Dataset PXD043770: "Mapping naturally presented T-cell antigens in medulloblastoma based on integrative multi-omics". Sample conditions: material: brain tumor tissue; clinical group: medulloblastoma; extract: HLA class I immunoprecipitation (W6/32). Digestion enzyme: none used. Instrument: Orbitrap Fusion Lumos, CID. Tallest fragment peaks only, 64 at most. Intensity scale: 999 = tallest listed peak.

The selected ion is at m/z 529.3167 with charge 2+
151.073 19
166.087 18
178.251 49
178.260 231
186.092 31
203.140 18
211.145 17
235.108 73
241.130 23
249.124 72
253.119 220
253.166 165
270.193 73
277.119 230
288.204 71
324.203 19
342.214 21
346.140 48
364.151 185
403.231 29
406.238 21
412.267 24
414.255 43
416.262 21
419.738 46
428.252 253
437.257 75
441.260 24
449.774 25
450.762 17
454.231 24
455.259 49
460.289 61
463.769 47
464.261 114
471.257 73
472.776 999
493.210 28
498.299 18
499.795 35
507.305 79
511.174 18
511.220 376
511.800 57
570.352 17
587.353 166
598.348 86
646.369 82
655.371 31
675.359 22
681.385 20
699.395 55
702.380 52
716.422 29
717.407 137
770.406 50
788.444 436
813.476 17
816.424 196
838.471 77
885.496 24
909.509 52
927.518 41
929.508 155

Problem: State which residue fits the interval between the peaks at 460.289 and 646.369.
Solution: The gap comes to 186.080. The residue that fits is tryptophan (W), residue mass 186.079.

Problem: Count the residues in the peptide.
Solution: 9 amino acid residues.

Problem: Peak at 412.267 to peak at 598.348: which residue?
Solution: For a gap of 186.081, the match is tryptophan (W), with residue mass 186.079.

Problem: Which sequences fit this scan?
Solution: {"IRAAWTRAL": "almost certain"}

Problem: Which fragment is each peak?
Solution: [(203.14, "y2"), (253.17, "b2-NH3"), (270.19, "b2"), (324.20, "b3-NH3"), (342.21, "y3-NH3"), (412.27, "b4"), (419.74, "b7-NH3++"), (428.25, "b7++"), (455.26, "b8-NH3++"), (460.29, "y4"), (463.77, "b8++"), (464.26, "y8-NH3++"), (472.78, "y8++"), (570.35, "a5"), (598.35, "b5"), (646.37, "y5"), (681.39, "b6-H2O"), (699.40, "b6"), (717.41, "y6"), (788.44, "y7"), (838.47, "b7-NH3"), (909.51, "b8-NH3"), (927.52, "y8-NH3")]

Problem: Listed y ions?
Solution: y2, y4, y5, y6, y7 and y8.

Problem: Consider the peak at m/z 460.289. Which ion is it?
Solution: What appears at m/z 460.289 is y4, namely the last 4 residues (TRAL), charge 1+.